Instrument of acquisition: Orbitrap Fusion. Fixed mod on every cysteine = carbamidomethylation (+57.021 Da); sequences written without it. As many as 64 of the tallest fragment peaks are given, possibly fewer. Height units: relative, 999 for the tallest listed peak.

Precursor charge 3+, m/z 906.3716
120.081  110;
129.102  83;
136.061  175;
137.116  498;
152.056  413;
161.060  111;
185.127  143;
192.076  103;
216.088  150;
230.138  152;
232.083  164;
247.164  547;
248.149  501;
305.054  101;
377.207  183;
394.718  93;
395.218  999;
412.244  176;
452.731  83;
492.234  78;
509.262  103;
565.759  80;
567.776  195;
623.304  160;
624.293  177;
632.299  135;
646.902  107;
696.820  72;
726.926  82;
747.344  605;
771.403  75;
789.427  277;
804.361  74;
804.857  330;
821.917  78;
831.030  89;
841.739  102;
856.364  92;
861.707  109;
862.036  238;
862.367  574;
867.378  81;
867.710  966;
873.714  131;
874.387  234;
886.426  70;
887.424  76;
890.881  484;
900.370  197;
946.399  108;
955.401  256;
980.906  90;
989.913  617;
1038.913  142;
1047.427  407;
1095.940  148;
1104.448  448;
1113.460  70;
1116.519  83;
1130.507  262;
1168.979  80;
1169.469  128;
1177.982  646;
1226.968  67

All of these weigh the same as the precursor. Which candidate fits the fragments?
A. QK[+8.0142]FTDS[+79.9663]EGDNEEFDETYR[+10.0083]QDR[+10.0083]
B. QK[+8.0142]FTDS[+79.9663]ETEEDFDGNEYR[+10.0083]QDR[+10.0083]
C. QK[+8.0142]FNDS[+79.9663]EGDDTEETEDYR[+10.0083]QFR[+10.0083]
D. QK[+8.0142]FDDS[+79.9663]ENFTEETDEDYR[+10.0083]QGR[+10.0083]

The answer is QK[+8.0142]FNDS[+79.9663]EGDDTEETEDYR[+10.0083]QFR[+10.0083], option C. Match counts for b and y ions: 3 for A, 4 for B, 14 for C and 4 for D.

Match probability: 99%
Interpreted peaks:
F immonium 120.081
y1 185.127
b2-H2O 247.164
b2-NH3 248.149
y5^2+ 395.218
b3 412.244
y6^2+ 452.731
b4-NH3 509.262
y8^2+ 567.776
b5-H2O 623.304
b5-NH3 624.293
y9^2+ 632.299
y10^2+ 696.820
y11^2+ 747.344
y5 789.427
y12^2+ 804.857
y13^2+ 862.367
precursor-H3PO4^3+ 873.714
y6-NH3 887.424
y14^2+ 890.881
precursor-H2O^3+ 900.370
y15-H2O^2+ 946.399
y15^2+ 955.401
y16-H3PO4^2+ 989.913
y17-H3PO4^2+ 1047.427
y18-H3PO4^2+ 1104.448
y19-H3PO4^2+ 1177.982
y19^2+ 1226.968